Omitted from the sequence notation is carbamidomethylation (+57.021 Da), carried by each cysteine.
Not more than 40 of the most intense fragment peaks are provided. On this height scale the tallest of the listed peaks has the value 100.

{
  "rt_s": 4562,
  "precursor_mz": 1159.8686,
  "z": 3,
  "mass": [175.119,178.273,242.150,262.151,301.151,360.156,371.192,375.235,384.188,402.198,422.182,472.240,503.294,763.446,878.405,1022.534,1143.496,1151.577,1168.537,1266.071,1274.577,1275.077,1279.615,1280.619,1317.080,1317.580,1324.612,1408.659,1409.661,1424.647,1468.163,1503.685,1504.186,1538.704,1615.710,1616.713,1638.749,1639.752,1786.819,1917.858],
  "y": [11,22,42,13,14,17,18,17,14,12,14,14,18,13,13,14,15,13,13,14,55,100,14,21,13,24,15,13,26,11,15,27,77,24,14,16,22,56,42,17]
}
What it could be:
1) LQETPDFVPDGQTPHSISLCVYDELVDSCR (confidence 90%)
Modified residues: only the fixed ones | Formula: C149H229N39O53S2 | Mass error: -0.7 ppm | Matched intensity: 50% | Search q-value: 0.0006 | Measured neutral mass: 3476.584 Da
Assigned peaks: 175.119 is y1, 422.182 is y3, 878.405 is y7, 1615.710 is y13, 1168.537 is y20++, 1274.577 is y22++, 1503.685 is y26++, 242.150 is b2, 371.192 is b3, 472.240 is b4, 1266.071 is y22-NH3++, 360.156 is internal PDF, 384.188 is internal GQTP, 1275.077 is y22++ iso1, 1504.186 is y26++ iso1, 1616.713 is y13 iso1

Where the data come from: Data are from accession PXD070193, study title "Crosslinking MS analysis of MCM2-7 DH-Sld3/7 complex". The sample was prepared from Saccharomyces cerevisiae. The sample: run type: fraction series; material: purified MCM2-7 double hexamer-Sld3/Sld7 protein complex; treatment: BS3 crosslinking; dose: 5 mM BS3; extract: tryptic peptides, size exclusion enriched crosslinked peptides; fraction: SEC fraction 7. Proteolysis: trypsin. Spectra from Orbitrap Fusion Lumos.